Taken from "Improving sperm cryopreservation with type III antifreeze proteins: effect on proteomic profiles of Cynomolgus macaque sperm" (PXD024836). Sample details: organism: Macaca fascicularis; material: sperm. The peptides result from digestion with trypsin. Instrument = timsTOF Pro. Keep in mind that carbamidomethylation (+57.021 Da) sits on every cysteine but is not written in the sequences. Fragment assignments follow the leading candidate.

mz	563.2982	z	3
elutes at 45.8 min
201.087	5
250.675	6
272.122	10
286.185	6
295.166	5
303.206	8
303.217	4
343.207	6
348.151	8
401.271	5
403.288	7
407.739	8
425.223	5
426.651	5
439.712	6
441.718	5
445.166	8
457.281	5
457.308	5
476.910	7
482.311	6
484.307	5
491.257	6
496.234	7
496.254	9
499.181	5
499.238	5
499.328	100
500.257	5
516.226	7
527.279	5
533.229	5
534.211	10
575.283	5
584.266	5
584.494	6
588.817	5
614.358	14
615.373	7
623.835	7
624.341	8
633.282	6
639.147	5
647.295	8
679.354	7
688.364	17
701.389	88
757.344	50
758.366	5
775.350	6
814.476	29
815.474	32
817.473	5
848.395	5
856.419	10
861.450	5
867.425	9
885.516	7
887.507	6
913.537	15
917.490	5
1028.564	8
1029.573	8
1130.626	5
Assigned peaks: y2 +KR at 303.22, y4 +PV at 499.33, y5 +D at 614.36, y6 +S at 701.39, y7 +L at 814.48, y7^2 at 407.74, y8 +V at 913.54, y8^2 at 457.28, y9 +D at 1028.56, y11^2 +AF at 623.84, y12^2 +E at 688.36, b7 at 775.35, y2-17 at 286.19, y4-17 at 482.31, y12-18^2 at 679.35, b5-17 at 496.23, b7-18 at 757.34, b8-18 at 856.42, internal-AE at 201.09, internal-AEA at 272.12, internal-EAF at 348.15, y11^2+i at 624.34, y9+i at 1029.57
Candidate: QIAEAFDVLSDPVKR
Confidence: 99%
Competing matches: none found
Modifications: none
Elemental formula: C75H122N20O24
Calculated mass: 1686.8941 Da
Backbone bonds with an ion: 9 of 14
Precursor neutral mass: 1686.873 Da